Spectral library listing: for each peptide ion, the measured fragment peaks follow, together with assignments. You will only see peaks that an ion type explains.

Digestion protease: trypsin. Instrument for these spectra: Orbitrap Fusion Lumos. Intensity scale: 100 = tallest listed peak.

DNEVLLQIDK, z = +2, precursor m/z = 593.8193
957.559 25 <y8>
828.518 44 <y7>
729.449 100 <y6>
616.365 49 <y5>
503.283 27 <y4>
486.253 17 <y4-NH3>
375.222 31 <y3>
359.119 55 <b3>
355.233 24 <internal LLQ>
342.093 30 <b3-NH3>
230.077 62 <b2>
213.051 18 <b2-NH3>
212.066 17 <b2-H2O>
202.082 23 <a2>
147.113 44 <y1>
129.102 24 <y1-H2O>
How sure: 99%

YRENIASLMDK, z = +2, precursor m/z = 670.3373
1339.670 100 <precursor>
1193.559 18 <b10>
1078.533 13 <b9>
1050.538 13 <a9>
1020.497 2 <y9>
947.493 21 <b8>
929.484 1 <b8-H2O>
919.498 18 <a8>
834.409 20 <b7>
816.398 11 <b7-H2O>
806.413 4 <a7>
747.377 9 <b6>
719.378 3 <a6>
676.341 5 <b5>
664.330 3 <y6>
648.346 5 <a5>
593.295 4 <y5>
563.255 3 <b4>
506.266 3 <y4>
393.180 10 <y3>
320.170 1 <b2>
303.145 3 <b2-NH3>
262.139 20 <y2>
245.110 1 <y2-NH3>
244.128 3 <y2-H2O>
147.113 13 <y1>
136.076 2 <imm(Y)>
130.086 7 <y1-NH3>
129.102 9 <y1-H2O>
104.053 4 <imm(M)>
How sure: 99%